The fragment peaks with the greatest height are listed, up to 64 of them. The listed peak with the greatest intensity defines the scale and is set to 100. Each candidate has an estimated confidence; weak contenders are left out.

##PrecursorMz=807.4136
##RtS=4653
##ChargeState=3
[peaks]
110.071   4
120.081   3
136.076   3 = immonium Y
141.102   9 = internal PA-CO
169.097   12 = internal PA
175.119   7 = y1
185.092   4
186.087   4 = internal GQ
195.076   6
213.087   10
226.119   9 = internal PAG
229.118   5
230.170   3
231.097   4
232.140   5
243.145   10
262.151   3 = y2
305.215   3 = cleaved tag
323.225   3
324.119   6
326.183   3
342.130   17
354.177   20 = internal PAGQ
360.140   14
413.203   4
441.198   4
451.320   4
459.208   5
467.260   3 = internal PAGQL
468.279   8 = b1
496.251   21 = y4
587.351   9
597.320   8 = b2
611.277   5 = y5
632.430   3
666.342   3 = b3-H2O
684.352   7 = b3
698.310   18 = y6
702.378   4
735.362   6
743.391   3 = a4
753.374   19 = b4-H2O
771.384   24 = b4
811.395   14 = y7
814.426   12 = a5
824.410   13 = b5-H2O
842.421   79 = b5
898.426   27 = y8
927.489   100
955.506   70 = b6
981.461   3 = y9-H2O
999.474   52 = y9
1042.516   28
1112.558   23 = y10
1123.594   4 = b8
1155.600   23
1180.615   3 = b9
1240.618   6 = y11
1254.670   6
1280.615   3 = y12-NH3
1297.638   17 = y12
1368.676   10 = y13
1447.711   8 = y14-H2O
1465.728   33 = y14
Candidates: {"[TMTpro]-YESSALPAGQLTSLSDYASR": "almost certain, 99%"}
PTMs: a TMTpro tag on the N-terminus
Mass error: -0.1 ppm
Matched intensity: 66%
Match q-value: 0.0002
Species: Rattus norvegicus
Observed mass: 2419.219 Da
Order taken from the database: Y17-A18

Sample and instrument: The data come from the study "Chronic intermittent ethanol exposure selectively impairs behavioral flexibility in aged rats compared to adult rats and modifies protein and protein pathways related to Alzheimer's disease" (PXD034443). Species of origin: Rattus norvegicus. Sample conditions: material: hippocampus; time: young adult (8 weeks old at start); tmt mix: ethanol gavage and water gavage rats; fraction: 23. Proteins were digested with trypsin. Mass spectrometer used: Q Exactive HF.